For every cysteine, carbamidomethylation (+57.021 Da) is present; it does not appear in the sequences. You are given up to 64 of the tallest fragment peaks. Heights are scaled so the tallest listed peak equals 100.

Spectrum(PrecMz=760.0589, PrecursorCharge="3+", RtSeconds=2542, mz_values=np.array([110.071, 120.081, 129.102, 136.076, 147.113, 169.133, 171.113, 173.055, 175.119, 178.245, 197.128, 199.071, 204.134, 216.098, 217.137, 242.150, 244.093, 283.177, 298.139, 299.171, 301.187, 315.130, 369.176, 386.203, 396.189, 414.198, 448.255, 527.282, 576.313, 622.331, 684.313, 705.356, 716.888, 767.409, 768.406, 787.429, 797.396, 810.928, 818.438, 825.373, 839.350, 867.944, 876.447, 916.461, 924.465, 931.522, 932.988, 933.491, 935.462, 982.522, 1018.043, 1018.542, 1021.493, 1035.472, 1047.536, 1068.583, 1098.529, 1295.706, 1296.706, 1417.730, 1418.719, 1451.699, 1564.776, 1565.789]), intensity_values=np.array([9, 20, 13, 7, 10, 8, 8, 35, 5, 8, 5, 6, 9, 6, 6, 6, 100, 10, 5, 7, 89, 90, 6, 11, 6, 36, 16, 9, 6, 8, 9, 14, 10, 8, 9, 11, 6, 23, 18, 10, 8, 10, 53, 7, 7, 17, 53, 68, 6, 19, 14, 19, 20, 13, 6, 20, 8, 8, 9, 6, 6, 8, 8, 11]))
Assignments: imm(H) 110.07; imm(F) 120.08; y1-H2O 129.10; y1 147.11; internal AV 171.11; b2 173.06; y2 204.13; a3 216.10; internal AAV 242.15; b3 244.09; y3-H2O 283.18; internal GAAV 299.17; y3 301.19; b4 315.13; a5 386.20; b5-H2O 396.19; b5 414.20; y4 448.26; b6 527.28; y5 576.31; y6 705.36; y12++ 716.89; y13++ 767.41; y14++ 810.93; y7 818.44; y15++ 876.45; y8 931.52; y16++ 932.99; y16++ 13C 933.49; y17++ 982.52; y18++ 1018.04; y18++ 13C 1018.54; y9 1068.58; y11 1295.71; y11 13C 1296.71
Leading candidate: DGAAVIMSTHNIHLLEQFPGK (0.99)
Mods: none
Chemical formula: C101H160N28O30S
Calculated monoisotopic mass: 2277.1576 Da
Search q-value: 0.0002
Precursor neutral mass: 2277.155 Da

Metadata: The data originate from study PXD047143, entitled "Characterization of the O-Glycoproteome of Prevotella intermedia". Source species: Prevotella intermedia ATCC 25611 = DSM 20706. Sample conditions: strain: ATCC 25611. The peptides result from digestion with trypsin. Run on Orbitrap Fusion Lumos, fragmented with HCD.